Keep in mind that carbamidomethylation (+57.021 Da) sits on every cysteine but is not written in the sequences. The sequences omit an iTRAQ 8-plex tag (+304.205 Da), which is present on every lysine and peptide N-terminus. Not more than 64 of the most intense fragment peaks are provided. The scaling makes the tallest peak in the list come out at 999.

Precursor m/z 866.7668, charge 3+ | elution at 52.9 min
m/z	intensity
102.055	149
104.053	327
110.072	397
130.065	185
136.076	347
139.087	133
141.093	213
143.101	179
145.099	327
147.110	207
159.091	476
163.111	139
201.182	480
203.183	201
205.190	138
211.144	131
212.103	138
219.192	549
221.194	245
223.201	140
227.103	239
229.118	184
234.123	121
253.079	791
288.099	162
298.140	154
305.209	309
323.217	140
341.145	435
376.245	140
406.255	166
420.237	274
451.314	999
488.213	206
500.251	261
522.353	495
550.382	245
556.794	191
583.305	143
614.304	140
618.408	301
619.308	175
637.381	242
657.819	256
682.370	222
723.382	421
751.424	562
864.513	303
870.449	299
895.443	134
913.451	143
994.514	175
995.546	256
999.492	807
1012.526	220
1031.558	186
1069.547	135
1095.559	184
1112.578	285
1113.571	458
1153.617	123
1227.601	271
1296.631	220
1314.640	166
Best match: TTSEFELDSMSAMLNDAK - 0.99
PTMs: only the fixed ones; Formula: C96[13C]14H180N26[15N]2O39S2; Calculated monoisotopic mass: 2597.2814 Da; Precursor mass error: -1.1 ppm; Share of listed intensity explained: 35%; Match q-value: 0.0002; Taxon: Penaeus vannamei; Precursor neutral mass: 2597.279 Da
Peak identities: 451.314: y1 +K; 522.353: y2 +A; 637.381: y3 +D; 751.424: y4 +N; 864.513: y5 +L; 995.546: y6 +M; 1153.617: y8 +SA; 406.255: b1 +T; 723.382: b4 +TSE; 870.449: b5 +F; 999.492: b6 +E; 1112.578: b7 +L; 1227.601: b8 +D; 1314.640: b9 +S; 1296.631: b9-H2O; 102.055: imm(E); 104.053: imm(M)

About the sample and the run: Species sampled: Penaeus vannamei. The peptides come from proteins digested with trypsin. The data come from Q Exactive HF.